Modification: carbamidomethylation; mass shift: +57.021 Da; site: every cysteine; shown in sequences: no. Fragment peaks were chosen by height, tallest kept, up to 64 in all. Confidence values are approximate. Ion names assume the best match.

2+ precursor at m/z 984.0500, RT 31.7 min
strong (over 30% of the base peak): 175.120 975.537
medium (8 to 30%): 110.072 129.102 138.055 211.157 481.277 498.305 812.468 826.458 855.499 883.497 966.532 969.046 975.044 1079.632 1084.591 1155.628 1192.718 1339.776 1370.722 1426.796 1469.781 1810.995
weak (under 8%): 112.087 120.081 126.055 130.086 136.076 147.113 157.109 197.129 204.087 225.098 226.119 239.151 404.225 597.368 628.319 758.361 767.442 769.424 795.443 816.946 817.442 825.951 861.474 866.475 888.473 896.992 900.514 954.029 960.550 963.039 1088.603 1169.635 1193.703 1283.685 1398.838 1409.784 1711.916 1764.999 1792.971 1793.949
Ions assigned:
175.120 → y1+
404.225 → y4+
628.319 → y6+
888.473 → y8+
1084.591 → y10+
1155.628 → y11+
1283.685 → y12+
1370.722 → y13+
1469.781 → y14+
1711.916 → y16+
1810.995 → y17+
498.305 → b4+
597.368 → b5+
812.468 → b7+
883.497 → b8+
1079.632 → b10+
1192.718 → b11+
1339.776 → b12+
1426.796 → b13+
825.951 → b15++
861.474 → b16++
1792.971 → b17+
896.992 → b17++
157.109 → y1-H2O+
758.361 → y7-NH3+
1793.949 → y17-NH3+
239.151 → b2-NH3+
481.277 → b4-NH3+
795.443 → b7-NH3+
866.475 → b8-NH3+
1409.784 → b13-NH3+
816.946 → b15-H2O++
817.442 → b15-NH3++
975.044 → prec-H2O++
975.537 → prec-NH3++
197.129 → int PV
225.098 → int SH
110.072 → immonium H
112.087 → immonium R-NH3
120.081 → immonium F
First choice: RVLEVSQAPVIFSHSAAR, 99%
Modifications: none | Formula: C87H143N27O25 | Calculated mass: 1966.0748 Da | Matched intensity: 74% | Cleavages seen: 15 of 17 | Species: Homo sapiens | Measured neutral mass: 1966.085 Da

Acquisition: Material from Homo sapiens was analysed. Sample details: material: ejaculated spermatozoa. The proteins underwent trypsin digestion. Peptides were fragmented with HCD.